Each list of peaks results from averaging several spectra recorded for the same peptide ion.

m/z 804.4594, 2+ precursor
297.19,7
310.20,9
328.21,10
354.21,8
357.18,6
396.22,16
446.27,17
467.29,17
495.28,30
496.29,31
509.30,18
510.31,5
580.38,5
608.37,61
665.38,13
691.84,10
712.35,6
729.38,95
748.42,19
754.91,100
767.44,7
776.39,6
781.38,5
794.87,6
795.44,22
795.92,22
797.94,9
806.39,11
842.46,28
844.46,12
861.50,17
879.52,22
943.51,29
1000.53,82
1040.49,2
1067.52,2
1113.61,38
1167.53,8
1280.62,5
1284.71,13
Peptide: VPGAGLIGTIPADTLGR - probable
Molecular formula: C71H122N20O22
Theoretical neutral mass: 1606.9043 Da
Bond coverage: 7 of 16
Residues whose order the peaks leave open: P2-L6, P11-D13, T14-R17
Peaks accounted for:
297.19,7 = ?
310.20,9 = ?
328.21,10 = ?
354.21,8 = ?
357.18,6 = ?
396.22,16 = internal PGAGL
446.27,17 = y4
467.29,17 = a6
495.28,30 = b6
496.29,31 = ?
509.30,18 = internal PGAGLI
510.31,5 = ?
580.38,5 = a7
608.37,61 = b7
665.38,13 = b8
691.84,10 = ?
712.35,6 = y7-NH3
729.38,95 = y7
748.42,19 = b9-H2O
754.91,100 = y16++
767.44,7 = ?
776.39,6 = ?
781.38,5 = ?
794.87,6 = ?
795.44,22 = precursor-H2O++
795.92,22 = ?
797.94,9 = ?
806.39,11 = ?
842.46,28 = y8
844.46,12 = ?
861.50,17 = b10-H2O
879.52,22 = b10
943.51,29 = y9
1000.53,82 = y10
1040.49,2 = ?
1067.52,2 = ?
1113.61,38 = y11
1167.53,8 = ?
1280.62,5 = ?
1284.71,13 = ?

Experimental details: This sample is of Zea mays origin. Fragmentation | CID.